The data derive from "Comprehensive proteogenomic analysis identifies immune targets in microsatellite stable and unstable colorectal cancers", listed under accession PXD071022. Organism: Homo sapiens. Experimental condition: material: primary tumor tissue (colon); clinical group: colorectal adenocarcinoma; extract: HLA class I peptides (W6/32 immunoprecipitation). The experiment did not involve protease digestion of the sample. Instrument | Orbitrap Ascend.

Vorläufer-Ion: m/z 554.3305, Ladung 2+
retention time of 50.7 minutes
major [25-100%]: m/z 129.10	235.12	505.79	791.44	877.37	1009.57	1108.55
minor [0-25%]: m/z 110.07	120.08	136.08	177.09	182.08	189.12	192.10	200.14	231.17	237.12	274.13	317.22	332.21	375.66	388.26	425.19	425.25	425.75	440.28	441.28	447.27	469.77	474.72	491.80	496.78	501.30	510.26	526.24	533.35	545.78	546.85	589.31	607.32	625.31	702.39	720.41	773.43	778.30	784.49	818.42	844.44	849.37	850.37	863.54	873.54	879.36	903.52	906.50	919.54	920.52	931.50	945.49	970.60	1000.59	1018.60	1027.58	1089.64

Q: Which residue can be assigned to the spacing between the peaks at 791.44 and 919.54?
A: Gap: 128.10 | Match: lysine (K) | Residue mass: 128.09

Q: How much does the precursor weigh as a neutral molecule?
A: 1106.646 Da; that is (m/z − 1.00728) times 2.

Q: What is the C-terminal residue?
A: Alanine, A.

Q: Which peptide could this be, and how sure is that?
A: HPTASLIAKVA - very strong, 99%

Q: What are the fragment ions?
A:
y2	189.12
y3	317.22
y4	388.26
y9	873.54
y10	970.60
b2	235.12
b6	607.32
b7	720.41
b8	791.44
b9	919.54
b10	1018.60
b6-H2O	589.31
b7-H2O	702.39
b8-H2O	773.43
b10-H2O	1000.59
imm H	110.07